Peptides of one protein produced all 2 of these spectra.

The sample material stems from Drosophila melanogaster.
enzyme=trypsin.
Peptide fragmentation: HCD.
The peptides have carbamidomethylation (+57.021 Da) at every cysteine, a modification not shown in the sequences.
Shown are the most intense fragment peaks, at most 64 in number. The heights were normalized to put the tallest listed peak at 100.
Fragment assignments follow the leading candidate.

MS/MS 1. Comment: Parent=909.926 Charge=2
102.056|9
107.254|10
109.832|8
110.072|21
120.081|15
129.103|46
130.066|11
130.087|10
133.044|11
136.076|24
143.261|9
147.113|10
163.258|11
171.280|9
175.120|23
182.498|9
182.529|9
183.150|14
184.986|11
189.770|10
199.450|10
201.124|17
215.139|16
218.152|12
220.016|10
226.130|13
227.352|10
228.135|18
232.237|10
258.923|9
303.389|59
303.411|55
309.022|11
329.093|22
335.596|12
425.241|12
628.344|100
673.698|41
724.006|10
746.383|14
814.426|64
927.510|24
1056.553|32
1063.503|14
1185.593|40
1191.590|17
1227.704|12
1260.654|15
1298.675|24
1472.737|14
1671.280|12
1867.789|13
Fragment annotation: y1 +R = 175.120; y6 = 628.344; y7 +W = 814.426; y8 +I = 927.510; y9 +E = 1056.553; y10 +E = 1185.593; y11 +L = 1298.675; y13 +SS = 1472.737; b3-H2O = 329.093; a1 = 102.056; immonium C(cam) = 133.044
ID: EGCSSLEEIWPGAEVR (confidence 0.99)

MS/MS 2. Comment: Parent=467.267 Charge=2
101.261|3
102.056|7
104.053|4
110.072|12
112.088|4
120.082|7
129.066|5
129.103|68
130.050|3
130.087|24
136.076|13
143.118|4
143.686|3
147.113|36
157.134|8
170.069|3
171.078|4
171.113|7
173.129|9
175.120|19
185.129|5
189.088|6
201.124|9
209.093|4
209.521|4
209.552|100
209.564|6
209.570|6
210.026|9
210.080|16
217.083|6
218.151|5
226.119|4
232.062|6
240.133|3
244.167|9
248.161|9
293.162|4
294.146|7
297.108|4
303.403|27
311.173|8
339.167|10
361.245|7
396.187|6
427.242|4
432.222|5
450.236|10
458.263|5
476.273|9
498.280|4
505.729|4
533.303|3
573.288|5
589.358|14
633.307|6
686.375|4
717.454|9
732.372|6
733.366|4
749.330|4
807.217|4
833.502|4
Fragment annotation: y1 +K = 147.113; y2 +T = 248.161; y3 +I = 361.245; y4 +D = 476.273; y5 +I = 589.358; y6 +K = 717.454; b2 +TD = 217.083; b4 +KI = 458.263; b5 +D = 573.288; b6 +I = 686.375; y1-H2O = 129.103; y1-NH3 = 130.087; a2 = 189.088
ID: TDKIDITK (confidence 0.99)

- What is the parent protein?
  Uncharacterized protein, isoform B (Abhd18, Q8IQI5).

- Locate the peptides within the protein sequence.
  TDKIDITK (382-389), EGCSSLEEIWPGAEVR (437-452).

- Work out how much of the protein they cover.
  24 out of 510 residues (5%).